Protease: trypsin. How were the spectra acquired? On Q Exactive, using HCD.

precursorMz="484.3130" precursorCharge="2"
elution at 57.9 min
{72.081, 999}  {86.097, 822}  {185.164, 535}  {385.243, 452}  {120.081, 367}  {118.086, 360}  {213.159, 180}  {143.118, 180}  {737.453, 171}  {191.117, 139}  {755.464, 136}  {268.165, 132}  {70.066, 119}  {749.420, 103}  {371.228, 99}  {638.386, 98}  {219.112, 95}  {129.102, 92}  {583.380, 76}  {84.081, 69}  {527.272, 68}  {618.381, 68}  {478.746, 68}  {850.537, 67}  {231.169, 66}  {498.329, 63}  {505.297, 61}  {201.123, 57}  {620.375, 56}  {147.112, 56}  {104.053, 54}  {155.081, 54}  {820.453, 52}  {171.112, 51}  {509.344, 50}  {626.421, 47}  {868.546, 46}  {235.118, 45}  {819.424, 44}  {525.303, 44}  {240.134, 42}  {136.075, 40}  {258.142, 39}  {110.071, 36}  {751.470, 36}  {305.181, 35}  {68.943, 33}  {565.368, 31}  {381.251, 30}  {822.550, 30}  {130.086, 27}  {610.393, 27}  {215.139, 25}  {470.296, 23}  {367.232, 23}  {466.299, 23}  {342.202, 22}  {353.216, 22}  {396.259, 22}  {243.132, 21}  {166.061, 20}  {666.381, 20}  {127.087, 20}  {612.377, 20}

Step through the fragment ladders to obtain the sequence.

The 2+ precursor at m/z 484.3130 corresponds to a neutral mass of 966.611 Da.

y series read C-terminus first; origin at water plus a proton (19.018):
y1 118.086: +99.068 = V
y2 231.169: +113.083 = L/I
y4 385.243: +154.074 = maybe G + P; order not shown
y5 498.329: +113.086 = L/I
y6 626.421: +128.092 = K
y7 755.464: +129.043 = E
y8 868.546: +113.082 = L/I
Beyond the last y ion, up to the whole peptide (MH+): 99.07 = V

Start at 1.007 (a proton) and follow the b series from the N-terminus:
b2 213.159: +212.152 = maybe L/I + V; order not shown
b3 342.202: +129.043 = E
b4 470.296: +128.094 = K
b5 583.380: +113.084 = L/I
b7 737.453: +154.073 = maybe G + P; order not shown
b8 850.537: +113.084 = L/I
MH+ less water exceeds the last b ion by 99.07, corresponding to V

From these steps alone: VLEKL<154.073>LV. Leu and Ile weigh the same, so both are written L.

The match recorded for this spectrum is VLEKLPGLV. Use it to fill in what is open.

- PG: calculated 154.074, observed 154.073
Peptide mass: 966.611 Da (calculated).

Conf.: 99%
Annotation: 72.081 -> immonium V | 86.097 -> immonium L/I | 185.164 -> a2 | 385.243 -> y4 | 118.086 -> y1 | 213.159 -> b2 | 143.118 -> internal GL-CO | 737.453 -> b7 | 755.464 -> y7 | 268.165 -> internal LPG | 70.066 -> immonium P | 371.228 -> internal LEK | 583.380 -> b5 | 84.081 -> immonium K-NH3 | 850.537 -> b8 | 231.169 -> y2 | 498.329 -> y5 | 155.081 -> internal PG | 171.112 -> internal GL | 626.421 -> y6 | 868.546 -> y8 | 240.134 -> internal EK-H2O | 258.142 -> internal EK | 565.368 -> b5-H2O | 381.251 -> internal LPGL | 215.139 -> internal LE-CO | 470.296 -> b4 | 367.232 -> y4-H2O | 342.202 -> b3 | 353.216 -> internal LEK-H2O | 396.259 -> internal KLPG | 243.132 -> internal LE | 127.087 -> internal PG-CO